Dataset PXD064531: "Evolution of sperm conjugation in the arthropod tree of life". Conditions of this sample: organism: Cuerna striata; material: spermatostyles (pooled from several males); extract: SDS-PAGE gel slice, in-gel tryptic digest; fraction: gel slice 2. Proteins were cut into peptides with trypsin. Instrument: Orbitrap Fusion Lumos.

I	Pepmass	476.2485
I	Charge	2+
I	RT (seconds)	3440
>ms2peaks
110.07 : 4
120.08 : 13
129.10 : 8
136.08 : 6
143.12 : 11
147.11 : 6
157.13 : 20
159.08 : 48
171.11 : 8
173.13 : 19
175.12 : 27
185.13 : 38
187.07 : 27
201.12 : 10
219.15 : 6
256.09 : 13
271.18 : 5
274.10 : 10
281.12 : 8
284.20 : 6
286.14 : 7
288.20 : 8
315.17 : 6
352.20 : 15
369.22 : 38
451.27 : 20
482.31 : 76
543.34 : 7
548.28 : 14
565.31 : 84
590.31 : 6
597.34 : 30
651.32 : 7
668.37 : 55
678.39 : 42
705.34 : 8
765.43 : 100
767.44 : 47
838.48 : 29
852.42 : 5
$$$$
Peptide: DASLNYIR [99%]
Modified residues: none; Formula: C41H66N12O14; Theoretical neutral mass: 950.4821 Da; Mass error: +0.3 ppm; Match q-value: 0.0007; Protein match: Uncharacterized protein (g.40604, A0A1B6EW10); Residues: 42-49; Observed mass: 950.482 Da; Residues the ladder does not order: D1-A2
Fragment ions: y1 at 175.12 | y2 at 288.20 | y3 at 451.27 | y4 at 565.31 | y5 at 678.39 | y6 at 765.43 | b2 at 187.07 | b3 at 274.10 | y2-NH3 at 271.18 | y4-NH3 at 548.28 | b3-H2O at 256.09 | a2 at 159.08 | SL-CO internal at 173.13 | SL internal at 201.12 | SLN internal at 315.17 | imm. Y at 136.08